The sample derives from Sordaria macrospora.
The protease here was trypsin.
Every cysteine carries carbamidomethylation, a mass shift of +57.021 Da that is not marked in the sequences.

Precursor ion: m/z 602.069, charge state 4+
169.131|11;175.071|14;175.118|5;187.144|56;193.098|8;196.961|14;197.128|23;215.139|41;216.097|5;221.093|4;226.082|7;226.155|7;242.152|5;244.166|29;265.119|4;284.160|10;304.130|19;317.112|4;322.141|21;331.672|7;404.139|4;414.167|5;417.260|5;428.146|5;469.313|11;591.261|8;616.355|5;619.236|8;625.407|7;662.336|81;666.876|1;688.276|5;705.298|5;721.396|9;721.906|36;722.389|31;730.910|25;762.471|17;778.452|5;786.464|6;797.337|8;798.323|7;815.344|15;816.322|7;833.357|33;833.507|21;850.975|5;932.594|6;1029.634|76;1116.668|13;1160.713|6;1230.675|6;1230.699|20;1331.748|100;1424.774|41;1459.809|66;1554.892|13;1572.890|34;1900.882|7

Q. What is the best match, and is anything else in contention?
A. LTSSSDNQLQTNSPVAHRPKPK, probability 0.99

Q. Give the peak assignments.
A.
175.071: internal SS
187.144: a2
197.128: b2-H2O
215.139: b2
216.097: internal TN
226.155: y2-H2O
244.166: y2
284.160: b3-H2O
404.139: internal SSDN
417.260: y7 2+
469.313: y4
591.261: b6
625.407: y5
688.276: b7-NH3
705.298: b7
721.396: y13-H2O 2+
721.906: y13-NH3 2+
762.471: y6
778.452: y14-NH3 2+
815.344: b8-H2O
816.322: b8-NH3
833.357: b8
833.507: y7
850.975: y15 2+
932.594: y8
1029.634: y9
1116.668: y10
1230.699: y11
1331.748: y12
1459.809: y13
1554.892: y14-H2O
1572.890: y14

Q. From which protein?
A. 1-phosphatidylinositol 4-kinase (SMACR_02169, A0A8S8ZXL9), residues 214 to 235.

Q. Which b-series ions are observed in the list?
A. b2, b6, b7 and b8.

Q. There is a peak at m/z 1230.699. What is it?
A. At m/z 1230.699: y11, corresponding to the last 11 residues (NSPVAHRPKPK), charge 1+.

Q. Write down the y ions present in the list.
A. y2, y4, y5, y6, y7, y8, y9, y10, y11, y12, y13, y14 and y15.